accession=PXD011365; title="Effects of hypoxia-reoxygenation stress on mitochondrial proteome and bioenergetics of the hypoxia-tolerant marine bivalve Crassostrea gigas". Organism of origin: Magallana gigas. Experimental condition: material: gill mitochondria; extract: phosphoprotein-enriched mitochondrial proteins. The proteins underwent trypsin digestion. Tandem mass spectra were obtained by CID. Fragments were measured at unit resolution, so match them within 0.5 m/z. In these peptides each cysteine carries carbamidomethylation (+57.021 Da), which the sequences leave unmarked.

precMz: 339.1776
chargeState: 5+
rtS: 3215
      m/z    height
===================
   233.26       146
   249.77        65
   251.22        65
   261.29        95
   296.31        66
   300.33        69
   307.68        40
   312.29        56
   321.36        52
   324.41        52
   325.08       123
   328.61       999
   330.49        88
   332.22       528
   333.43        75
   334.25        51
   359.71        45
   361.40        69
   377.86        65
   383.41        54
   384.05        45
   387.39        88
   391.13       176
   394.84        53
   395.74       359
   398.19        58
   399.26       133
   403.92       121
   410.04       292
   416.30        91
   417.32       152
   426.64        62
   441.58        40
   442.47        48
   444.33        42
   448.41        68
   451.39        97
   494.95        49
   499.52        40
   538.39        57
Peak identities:
312.29,y2
399.26,y3
387.39,y7^2
391.13,y10^3
410.04,y11^3
251.22,b2
403.92,b7^2
332.22,b3-18
451.39,b8-18^2
233.26,b4^2 or b2-18
Interpretation: LHVDGFHLSSTVSHR (prob. 0.99)
Mods: none | Formula: C74H114N24O22 | Intensity explained: 35% | Cleavages seen: 7 of 14 | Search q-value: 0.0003 | Order not fixed by the main ion series: L1-H2, V3-D4, F6-H7, S9-V12, H14-R15